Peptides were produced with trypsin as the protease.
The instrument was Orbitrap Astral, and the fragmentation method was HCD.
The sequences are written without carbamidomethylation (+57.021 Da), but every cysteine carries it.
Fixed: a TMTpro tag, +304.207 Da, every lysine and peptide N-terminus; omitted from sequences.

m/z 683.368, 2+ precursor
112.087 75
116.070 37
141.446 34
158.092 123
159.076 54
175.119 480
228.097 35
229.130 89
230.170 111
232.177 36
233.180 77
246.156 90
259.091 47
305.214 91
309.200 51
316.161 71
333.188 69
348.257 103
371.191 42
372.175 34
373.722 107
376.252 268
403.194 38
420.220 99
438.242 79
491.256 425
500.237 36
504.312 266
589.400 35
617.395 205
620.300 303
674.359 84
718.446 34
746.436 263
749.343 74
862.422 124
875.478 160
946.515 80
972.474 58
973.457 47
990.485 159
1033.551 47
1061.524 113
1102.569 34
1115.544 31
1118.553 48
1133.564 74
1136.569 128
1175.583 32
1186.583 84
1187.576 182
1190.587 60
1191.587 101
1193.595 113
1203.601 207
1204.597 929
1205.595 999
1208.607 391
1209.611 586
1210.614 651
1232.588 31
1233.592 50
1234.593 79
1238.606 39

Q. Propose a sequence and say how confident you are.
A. AQLEEASSAR (confident, 99%)

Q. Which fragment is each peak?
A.
R-NH3 immonium 112.087
y1-NH3 158.092
y1 175.119
y2-NH3 229.130
y2 246.156
whole tag 305.214
y3-NH3 316.161
y3 333.188
a1 348.257
internal QLE 371.191
internal LEE 372.175
b1 376.252
y4-NH3 403.194
y4 420.220
y5 491.256
internal QLEE 500.237
b2 504.312
a3 589.400
b3 617.395
y6 620.300
prec-H2O++ 674.359
a4 718.446
b4 746.436
y7 749.343
y8 862.422
b5 875.478
b6 946.515
y9-H2O 972.474
y9-NH3 973.457
y9 990.485
b7 1033.551
b8-H2O 1102.569

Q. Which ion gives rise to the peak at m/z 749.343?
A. m/z 749.343: y7, the last 7 residues (EEASSAR), charge 1+.

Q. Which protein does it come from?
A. Alpha-internexin (INA, Q16352), residues 152 to 161.